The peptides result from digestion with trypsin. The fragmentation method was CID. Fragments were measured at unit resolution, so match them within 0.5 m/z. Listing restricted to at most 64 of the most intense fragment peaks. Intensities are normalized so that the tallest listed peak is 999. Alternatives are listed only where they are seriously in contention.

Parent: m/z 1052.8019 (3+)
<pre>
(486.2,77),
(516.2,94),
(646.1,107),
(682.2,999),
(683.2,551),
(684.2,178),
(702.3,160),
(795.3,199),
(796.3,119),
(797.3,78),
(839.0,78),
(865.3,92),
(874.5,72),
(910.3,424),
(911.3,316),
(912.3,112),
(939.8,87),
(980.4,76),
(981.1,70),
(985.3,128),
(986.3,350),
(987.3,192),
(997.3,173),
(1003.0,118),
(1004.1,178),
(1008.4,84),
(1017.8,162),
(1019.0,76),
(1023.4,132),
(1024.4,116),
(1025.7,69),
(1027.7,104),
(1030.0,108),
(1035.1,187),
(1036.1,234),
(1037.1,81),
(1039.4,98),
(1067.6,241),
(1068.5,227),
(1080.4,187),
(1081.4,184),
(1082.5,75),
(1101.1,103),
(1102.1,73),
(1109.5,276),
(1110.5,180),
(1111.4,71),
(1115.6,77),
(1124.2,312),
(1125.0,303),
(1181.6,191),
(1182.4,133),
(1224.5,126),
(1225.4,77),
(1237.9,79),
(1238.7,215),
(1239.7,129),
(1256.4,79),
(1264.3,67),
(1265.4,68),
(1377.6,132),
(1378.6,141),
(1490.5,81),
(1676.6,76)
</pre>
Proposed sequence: QEVEC[Carbamidomethyl]PDDQYILDAAEEAGIDLPYSC[Carbamidomethyl]R 0.90
Theoretical neutral mass: 3155.3700 Da | Intensity explained: 48% | Cleavages seen: 12 of 26 | Neutral mass: 3155.384 Da | Stretches of unproven order: Q1-E4, P6-Y10, D13-A14, E16-A18, P23-R27
Marked peaks:
* 486.2 = b4
* 646.1 = b5
* 682.2 = y5
* 683.2 = y5 iso1
* 795.3 = y6
* 796.3 = y6 iso1
* 839.0 = b14(2+)
* 865.3 = b15-18(2+)
* 874.5 = b15(2+)
* 910.3 = y7
* 911.3 = y7 iso1
* 1023.4 = y8
* 1030.0 = b18-18(2+)
* 1039.4 = b18(2+)
* 1067.6 = b19(2+)
* 1080.4 = y9
* 1124.2 = b20(2+)
* 1181.6 = b21(2+)
* 1237.9 = b22(2+)
* 1256.4 = y22(2+)
* 1264.3 = b10
* 1377.6 = b11
* 1378.6 = b11 iso1
* 1490.5 = b12
* 1676.6 = b14